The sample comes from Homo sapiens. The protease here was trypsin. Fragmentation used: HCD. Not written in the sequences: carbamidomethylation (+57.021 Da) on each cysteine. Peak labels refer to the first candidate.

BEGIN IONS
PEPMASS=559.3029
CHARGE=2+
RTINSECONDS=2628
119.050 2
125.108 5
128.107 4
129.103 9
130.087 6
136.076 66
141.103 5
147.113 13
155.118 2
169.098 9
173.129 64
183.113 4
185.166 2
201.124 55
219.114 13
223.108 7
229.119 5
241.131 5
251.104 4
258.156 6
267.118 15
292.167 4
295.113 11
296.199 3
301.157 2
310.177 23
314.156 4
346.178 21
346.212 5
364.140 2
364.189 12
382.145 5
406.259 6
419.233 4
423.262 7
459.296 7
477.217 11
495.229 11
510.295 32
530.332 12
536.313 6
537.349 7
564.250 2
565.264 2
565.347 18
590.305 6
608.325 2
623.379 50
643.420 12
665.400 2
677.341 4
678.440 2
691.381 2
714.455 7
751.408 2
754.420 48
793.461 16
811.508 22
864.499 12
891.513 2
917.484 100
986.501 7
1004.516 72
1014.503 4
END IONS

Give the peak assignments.
147.113 y_1 | 310.177 y_2 | 423.262 y_3 | 510.295 y_4 | 623.379 y_5 | 754.420 y_6 | 917.484 y_7 | 1004.516 y_8 | 201.124 b_2 | 364.189 b_3 | 495.229 b_4 | 129.103 y_1-H2O | 130.087 y_1-NH3 | 292.167 y_2-H2O | 986.501 y_8-H2O | 183.113 b_2-H2O | 346.178 b_3-H2O | 477.217 b_4-H2O | 590.305 b_5-H2O | 677.341 b_6-H2O | 173.129 a_2 | 223.108 internal SY-CO | 251.104 internal SY | 267.118 internal YM-CO | 295.113 internal YM | 382.145 internal SYM | 136.076 Y immonium

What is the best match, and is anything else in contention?
1. ISYMLSIYK: 99%

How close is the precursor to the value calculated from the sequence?
Compared with the calculated m/z (559.3017), the error amounts to +2.1 ppm.

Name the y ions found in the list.
y1, y2, y3, y4, y5, y6, y7 and y8.

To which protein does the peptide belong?
Inositol 1,4,5-trisphosphate-gated calcium channel ITPR2 (ITPR2, Q14571), residues 989 to 997.

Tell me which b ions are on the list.
b2, b3 and b4.